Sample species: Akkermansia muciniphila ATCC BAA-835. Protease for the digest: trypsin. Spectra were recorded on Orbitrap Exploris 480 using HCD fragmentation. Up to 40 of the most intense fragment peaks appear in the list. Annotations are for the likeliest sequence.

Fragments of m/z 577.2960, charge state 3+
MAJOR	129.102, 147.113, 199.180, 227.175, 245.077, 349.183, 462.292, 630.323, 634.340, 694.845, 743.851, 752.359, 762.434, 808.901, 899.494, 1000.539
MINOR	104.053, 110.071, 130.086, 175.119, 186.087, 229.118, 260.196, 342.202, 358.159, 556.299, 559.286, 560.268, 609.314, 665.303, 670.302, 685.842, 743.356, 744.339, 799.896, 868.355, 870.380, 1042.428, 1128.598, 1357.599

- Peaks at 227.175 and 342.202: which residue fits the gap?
  gap=115.027; residue=aspartate (D); residue mass=115.027

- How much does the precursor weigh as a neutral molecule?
  A neutral mass of 1728.866 Da follows from (m/z − 1.00728) × 3.

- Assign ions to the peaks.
  104.053 imm M, 110.071 imm H, 129.102 y1-H2O, 130.086 y1-NH3, 147.113 y1, 199.180 a2, 227.175 b2, 229.118 int LD, 245.077 int DE, 260.196 y2, 342.202 b3, 358.159 int LDE, 462.292 y4, 630.323 y11(2+), 634.340 y6, 685.842 y12-H2O(2+), 694.845 y12(2+), 743.356 y13-H2O(2+), 743.851 y13-NH3(2+), 752.359 y13(2+), 762.434 y7, 799.896 y14-H2O(2+), 808.901 y14(2+), 899.494 y8, 1000.539 y9, 1128.598 y10

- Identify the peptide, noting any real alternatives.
  - ILDEMQTHKGDTTLK 99%

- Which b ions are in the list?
  b2 and b3.

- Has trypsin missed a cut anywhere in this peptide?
  Count: 1. Location: after K9.

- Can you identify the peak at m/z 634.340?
  For m/z 634.340, the assignment is y6: the last 6 residues (GDTTLK), charge 1+.